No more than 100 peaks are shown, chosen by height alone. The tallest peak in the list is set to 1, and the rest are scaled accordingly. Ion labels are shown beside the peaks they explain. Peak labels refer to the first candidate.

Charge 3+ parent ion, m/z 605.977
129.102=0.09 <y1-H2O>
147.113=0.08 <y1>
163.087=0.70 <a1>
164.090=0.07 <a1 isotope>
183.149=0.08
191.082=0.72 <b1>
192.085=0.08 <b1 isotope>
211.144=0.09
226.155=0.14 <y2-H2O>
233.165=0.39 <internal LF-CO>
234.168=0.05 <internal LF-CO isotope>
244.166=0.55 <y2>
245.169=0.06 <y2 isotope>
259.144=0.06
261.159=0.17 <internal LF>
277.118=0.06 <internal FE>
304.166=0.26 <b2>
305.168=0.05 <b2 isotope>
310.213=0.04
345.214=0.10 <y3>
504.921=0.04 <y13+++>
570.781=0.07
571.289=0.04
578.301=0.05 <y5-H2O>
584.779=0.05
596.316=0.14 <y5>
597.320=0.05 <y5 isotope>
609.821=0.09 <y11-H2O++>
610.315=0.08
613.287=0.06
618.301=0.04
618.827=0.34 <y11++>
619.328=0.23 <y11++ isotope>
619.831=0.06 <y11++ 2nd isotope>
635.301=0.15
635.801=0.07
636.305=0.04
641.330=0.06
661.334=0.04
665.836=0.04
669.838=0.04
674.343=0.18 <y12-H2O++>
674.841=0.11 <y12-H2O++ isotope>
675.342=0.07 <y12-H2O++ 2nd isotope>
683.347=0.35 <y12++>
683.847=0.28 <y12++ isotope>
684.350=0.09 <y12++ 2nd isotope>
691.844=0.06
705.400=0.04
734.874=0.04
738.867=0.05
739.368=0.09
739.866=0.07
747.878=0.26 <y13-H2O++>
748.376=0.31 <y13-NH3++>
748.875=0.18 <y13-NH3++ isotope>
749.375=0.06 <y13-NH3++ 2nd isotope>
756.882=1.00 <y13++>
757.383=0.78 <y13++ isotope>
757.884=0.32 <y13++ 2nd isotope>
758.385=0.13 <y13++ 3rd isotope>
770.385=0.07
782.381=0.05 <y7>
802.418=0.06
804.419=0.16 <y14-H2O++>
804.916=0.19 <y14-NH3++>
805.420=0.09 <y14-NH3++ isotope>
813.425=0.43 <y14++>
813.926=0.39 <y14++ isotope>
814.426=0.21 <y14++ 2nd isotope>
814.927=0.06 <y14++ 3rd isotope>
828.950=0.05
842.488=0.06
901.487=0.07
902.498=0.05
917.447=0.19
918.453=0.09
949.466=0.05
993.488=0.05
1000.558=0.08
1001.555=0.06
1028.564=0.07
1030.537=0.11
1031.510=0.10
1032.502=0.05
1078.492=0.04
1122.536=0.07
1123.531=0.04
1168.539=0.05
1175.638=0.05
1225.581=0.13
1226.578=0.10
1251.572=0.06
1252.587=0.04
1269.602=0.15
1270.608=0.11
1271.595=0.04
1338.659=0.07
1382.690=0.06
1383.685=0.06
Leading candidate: [+43.0058]-FLFEGQRIADNHTPK (prob. 99%)
Modifications: carbamylation on the N-terminus; Calculated monoisotopic mass: 1814.9064 Da; Matched intensity: 73%; Bond coverage: 9 of 14; Protein match: Small ubiquitin-related modifier 1 (SUMO1, P63165); Location: 64-78; Organism: Homo sapiens; Order not fixed by the main ion series: G5-I8, A9-D10, N11-H12

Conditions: The sample comes from Homo sapiens. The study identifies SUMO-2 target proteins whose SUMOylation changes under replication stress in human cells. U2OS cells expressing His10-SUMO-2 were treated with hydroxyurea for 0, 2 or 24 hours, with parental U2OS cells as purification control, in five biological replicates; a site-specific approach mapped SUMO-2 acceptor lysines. Sample conditions: strain: U2OS; treatment: untreated; time: 0 h; extract: His10-SUMO-2 conjugate purification (denaturing). Proteins were cut into peptides with trypsin. The experiment used HCD for fragmentation.